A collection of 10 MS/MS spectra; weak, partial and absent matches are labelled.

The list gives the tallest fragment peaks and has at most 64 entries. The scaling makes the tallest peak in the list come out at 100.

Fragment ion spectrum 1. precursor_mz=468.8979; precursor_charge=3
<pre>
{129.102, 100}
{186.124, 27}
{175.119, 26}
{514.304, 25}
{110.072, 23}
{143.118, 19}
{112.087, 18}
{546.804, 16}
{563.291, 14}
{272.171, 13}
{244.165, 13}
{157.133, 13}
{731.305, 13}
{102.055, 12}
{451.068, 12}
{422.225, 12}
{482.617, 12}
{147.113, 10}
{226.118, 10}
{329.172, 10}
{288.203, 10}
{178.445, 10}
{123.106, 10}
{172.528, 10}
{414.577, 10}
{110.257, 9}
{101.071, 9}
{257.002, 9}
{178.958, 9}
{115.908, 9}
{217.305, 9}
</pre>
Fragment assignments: none
Assignment: unknown
Neutral mass: 1403.672 Da

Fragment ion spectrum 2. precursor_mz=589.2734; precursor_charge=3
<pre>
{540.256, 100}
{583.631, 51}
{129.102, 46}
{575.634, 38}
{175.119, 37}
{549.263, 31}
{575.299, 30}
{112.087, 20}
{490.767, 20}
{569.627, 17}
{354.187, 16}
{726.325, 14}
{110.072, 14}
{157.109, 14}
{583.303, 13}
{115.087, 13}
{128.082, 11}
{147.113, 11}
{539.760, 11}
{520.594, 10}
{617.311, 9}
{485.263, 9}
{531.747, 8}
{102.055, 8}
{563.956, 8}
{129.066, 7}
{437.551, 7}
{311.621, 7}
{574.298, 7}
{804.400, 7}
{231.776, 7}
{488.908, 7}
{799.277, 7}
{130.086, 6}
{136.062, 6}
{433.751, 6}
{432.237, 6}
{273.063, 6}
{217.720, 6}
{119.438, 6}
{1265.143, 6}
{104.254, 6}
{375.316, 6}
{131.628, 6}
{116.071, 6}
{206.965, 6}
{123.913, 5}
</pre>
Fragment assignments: none
Assignment: not identified
Neutral mass: 1764.798 Da

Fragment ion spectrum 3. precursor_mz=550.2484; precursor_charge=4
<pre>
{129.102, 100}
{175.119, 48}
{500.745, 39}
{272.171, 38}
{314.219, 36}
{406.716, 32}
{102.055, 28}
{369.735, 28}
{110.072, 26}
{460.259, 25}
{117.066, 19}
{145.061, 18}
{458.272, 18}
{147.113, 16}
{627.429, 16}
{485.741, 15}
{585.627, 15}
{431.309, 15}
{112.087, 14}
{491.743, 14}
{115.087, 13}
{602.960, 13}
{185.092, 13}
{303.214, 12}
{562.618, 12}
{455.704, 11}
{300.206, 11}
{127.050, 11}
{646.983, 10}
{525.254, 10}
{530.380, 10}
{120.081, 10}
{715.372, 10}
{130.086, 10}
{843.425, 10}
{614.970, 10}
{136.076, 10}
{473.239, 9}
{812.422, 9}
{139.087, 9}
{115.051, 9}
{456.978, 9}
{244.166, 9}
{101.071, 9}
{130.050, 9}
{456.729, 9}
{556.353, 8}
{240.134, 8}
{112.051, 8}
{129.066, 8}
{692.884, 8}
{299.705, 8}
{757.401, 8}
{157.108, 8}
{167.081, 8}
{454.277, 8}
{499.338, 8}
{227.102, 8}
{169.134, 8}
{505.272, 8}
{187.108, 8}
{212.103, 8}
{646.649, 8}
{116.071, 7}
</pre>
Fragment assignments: none
Assignment: not identified
Neutral mass: 2196.964 Da

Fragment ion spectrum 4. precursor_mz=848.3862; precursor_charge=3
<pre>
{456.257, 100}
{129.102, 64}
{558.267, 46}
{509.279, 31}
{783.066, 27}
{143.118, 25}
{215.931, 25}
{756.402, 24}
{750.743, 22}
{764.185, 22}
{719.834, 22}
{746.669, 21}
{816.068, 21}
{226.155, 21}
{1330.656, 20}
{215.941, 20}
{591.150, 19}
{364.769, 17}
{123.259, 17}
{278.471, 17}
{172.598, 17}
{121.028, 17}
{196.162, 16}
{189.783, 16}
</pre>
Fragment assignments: none
Assignment: no reliable match
Neutral mass: 2542.137 Da

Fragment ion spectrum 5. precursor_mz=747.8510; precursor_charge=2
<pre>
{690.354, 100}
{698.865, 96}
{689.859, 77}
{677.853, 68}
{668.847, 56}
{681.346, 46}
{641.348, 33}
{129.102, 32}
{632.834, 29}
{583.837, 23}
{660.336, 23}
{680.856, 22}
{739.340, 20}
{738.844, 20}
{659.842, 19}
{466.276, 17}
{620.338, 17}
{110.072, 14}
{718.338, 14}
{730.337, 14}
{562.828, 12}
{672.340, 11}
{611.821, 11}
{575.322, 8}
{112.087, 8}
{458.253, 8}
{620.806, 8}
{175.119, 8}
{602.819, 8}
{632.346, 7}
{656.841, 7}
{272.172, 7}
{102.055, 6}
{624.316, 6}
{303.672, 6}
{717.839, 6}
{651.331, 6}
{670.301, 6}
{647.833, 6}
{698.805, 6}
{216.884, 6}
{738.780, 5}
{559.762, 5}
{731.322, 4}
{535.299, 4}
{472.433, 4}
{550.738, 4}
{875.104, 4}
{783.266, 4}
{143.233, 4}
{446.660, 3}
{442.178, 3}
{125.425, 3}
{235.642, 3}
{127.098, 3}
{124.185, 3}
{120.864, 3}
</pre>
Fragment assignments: none
Assignment: no confident match
Neutral mass: 1493.687 Da

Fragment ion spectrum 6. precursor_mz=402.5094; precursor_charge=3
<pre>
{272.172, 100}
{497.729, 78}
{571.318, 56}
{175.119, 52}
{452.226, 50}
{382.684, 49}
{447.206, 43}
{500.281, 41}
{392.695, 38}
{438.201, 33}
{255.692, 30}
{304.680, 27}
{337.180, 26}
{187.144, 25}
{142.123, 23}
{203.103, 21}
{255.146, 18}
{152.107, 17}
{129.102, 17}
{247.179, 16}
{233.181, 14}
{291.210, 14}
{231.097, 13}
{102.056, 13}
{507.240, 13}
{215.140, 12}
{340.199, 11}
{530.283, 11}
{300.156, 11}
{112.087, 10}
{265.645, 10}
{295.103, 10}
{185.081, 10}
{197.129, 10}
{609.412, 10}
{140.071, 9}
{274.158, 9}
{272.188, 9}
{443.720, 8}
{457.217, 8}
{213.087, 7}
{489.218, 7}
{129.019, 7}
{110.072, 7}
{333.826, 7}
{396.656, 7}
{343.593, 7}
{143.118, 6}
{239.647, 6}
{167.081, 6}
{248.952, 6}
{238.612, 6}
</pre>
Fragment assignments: 175.119 y1, 239.647 y3²⁺, 215.140 b2, 274.158 y4-H3PO4²⁺, 382.684 y6-H3PO4²⁺, 447.206 y7-H3PO4²⁺, 497.729 y8-H3PO4²⁺, 197.129 b2-H2O, 187.144 a2, 102.056 E immonium, 112.087 R-NH3 immonium
Assignment: LTEGC[Carbamidomethyl]S[Phospho]FRR
Estimated probability: 0.99
Alternatives: n/a
Molecular formula: C46H77N16O18PS | Neutral mass: 1204.506 Da

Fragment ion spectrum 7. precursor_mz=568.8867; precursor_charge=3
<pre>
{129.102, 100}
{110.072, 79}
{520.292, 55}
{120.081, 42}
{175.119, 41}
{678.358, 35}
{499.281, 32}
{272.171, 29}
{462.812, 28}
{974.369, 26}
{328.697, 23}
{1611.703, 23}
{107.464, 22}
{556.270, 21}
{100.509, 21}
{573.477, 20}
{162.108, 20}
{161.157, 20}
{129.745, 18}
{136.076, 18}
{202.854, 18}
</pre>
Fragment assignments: none
Assignment: no reliable match
Neutral mass: 1703.638 Da

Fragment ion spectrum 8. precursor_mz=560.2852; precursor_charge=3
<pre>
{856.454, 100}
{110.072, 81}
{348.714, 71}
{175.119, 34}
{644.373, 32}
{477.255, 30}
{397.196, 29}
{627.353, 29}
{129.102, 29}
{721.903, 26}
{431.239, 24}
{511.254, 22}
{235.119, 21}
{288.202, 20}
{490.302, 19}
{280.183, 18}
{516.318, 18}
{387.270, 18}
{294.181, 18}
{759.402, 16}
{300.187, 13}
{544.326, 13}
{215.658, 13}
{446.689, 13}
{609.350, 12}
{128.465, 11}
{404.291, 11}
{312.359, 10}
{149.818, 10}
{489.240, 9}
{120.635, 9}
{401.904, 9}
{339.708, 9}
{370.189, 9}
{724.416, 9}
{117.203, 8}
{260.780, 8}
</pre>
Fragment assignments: none
Assignment: no peptide assigned
Neutral mass: 1677.834 Da

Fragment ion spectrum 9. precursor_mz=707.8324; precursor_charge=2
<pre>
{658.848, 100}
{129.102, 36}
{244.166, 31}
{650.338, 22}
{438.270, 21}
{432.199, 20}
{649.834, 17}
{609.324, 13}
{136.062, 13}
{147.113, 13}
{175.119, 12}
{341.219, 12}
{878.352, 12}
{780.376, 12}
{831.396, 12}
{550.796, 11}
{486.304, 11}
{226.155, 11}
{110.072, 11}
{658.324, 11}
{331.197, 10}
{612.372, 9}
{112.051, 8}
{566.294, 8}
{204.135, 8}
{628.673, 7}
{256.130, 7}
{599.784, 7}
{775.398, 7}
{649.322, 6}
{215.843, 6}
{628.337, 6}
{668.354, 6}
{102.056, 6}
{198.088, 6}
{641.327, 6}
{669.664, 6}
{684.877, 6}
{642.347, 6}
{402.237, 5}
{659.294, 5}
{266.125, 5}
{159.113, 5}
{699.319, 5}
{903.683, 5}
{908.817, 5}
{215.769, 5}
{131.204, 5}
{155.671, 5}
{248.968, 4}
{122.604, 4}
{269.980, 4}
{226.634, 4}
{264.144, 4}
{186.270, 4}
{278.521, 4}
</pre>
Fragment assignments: none
Assignment: unidentified
Neutral mass: 1413.650 Da

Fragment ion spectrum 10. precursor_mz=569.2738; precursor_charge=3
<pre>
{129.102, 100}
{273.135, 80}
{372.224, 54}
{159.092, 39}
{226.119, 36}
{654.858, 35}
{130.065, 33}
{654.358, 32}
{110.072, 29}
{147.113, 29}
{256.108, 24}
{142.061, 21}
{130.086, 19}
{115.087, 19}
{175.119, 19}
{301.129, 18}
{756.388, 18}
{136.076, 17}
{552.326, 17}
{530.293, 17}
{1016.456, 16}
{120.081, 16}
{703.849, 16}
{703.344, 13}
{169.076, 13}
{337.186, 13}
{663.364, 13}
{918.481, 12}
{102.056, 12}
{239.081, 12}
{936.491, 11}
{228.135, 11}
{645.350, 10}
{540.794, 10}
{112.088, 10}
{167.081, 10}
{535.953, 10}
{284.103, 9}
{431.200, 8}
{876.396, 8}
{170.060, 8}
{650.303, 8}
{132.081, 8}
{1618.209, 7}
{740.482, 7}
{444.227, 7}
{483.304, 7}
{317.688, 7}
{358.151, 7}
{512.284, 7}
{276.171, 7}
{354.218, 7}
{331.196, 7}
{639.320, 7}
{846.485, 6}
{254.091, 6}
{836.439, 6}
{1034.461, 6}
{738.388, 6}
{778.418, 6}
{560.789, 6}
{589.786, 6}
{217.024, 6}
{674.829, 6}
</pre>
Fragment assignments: 147.113 y1, 372.224 y3, 530.293 y5, 756.388 y7, 589.786 y10²⁺, 639.320 y11²⁺, 674.829 y12²⁺, 703.344 y13²⁺, 301.129 b2, 358.151 b3, 129.102 y1-H2O, 130.086 y1-NH3, 354.218 y3-H2O, 228.135 y4-H2O²⁺, 512.284 y5-H2O, 540.794 y10-H3PO4²⁺, 654.358 y13-H3PO4²⁺, 284.103 b2-NH3, 273.135 a2, 102.056 E immonium, 112.088 R-NH3 immonium, 159.092 W immonium, 654.858 y13-H3PO4²⁺ M+1, 703.849 y13²⁺ M+1
Assignment: NWGAVVRS[Phospho]PEGTPQK
Estimated probability: 0.95
Alternatives: n/a
Molecular formula: C71H113N22O25P | Organism: Homo sapiens | Neutral mass: 1704.800 Da

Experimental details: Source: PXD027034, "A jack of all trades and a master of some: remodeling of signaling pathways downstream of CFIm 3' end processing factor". The sample was obtained from Homo sapiens. Spectra from Q Exactive HF.